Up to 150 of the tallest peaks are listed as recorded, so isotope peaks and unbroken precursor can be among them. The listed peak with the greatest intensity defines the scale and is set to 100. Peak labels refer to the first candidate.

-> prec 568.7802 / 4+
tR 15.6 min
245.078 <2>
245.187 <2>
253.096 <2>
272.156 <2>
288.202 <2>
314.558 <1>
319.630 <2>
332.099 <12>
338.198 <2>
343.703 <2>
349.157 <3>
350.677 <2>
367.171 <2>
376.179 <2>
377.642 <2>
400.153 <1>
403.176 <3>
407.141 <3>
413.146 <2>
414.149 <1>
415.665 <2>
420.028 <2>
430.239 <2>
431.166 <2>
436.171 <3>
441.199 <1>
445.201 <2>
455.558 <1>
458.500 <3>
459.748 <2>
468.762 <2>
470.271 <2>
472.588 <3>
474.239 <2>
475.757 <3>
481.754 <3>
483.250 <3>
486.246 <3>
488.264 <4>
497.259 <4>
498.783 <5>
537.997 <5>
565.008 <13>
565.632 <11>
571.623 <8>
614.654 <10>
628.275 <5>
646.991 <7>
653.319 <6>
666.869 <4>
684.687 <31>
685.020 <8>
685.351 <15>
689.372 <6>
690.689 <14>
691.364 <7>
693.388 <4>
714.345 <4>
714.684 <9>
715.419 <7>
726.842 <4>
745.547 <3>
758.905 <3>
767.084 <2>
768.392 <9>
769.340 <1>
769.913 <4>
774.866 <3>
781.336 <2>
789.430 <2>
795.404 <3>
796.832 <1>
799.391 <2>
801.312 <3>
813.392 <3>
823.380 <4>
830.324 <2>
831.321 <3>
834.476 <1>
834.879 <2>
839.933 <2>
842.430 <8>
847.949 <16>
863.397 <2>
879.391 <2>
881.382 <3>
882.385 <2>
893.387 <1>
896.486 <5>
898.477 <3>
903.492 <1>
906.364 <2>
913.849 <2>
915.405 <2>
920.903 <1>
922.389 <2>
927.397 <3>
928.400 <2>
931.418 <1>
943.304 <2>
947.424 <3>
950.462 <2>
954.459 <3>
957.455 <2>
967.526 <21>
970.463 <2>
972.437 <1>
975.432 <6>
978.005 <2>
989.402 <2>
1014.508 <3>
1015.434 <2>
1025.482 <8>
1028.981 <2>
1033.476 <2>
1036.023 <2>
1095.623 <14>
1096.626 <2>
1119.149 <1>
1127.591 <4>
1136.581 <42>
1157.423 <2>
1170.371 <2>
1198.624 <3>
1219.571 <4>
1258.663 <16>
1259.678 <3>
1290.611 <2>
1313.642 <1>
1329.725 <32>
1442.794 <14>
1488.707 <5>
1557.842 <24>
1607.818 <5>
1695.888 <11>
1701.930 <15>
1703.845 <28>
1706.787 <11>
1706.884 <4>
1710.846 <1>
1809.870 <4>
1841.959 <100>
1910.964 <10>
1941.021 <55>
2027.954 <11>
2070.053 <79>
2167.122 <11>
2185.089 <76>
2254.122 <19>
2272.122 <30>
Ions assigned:
int DE 245.078
y2 245.187
b3 332.099
y6-NH3^2 376.179
int FHD 400.153
a4 403.176
b7^2 415.665
b4 431.166
y8-NH3^2 475.757
y4 497.259
y14^3 565.632
y15^3 614.654
y17^3 690.689
b18^3 714.345
b18^3 13C 714.684
y6 768.392
b7 830.324
y14^2 847.949
y7 896.486
y8 967.526
y9 1095.623
y9 13C 1096.626
y10 1258.663
y10 13C 1259.678
y11 1329.725
y12 1442.794
y13 1557.842
y15 1841.959
y16 1941.021
b17 2027.954
y17 2070.053
y18 2185.089
parent 2272.122
Plausible peptides:
#1 SDEVFHDIAYKAKDRHDLI (prob. 0.99)
Mods: none; Share of listed intensity explained: 53%; Bond coverage: 16 of 18; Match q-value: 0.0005; Residues whose order the peaks leave open: D14-R15, H16-D17

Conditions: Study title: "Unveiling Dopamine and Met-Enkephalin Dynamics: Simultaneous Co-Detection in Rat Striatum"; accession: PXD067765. The sample was taken from Rattus norvegicus. The sample: material: striatal slice releasate; extract: C18 microbead capture. Protease: none. MS/MS acquired on timsTOF Pro 2.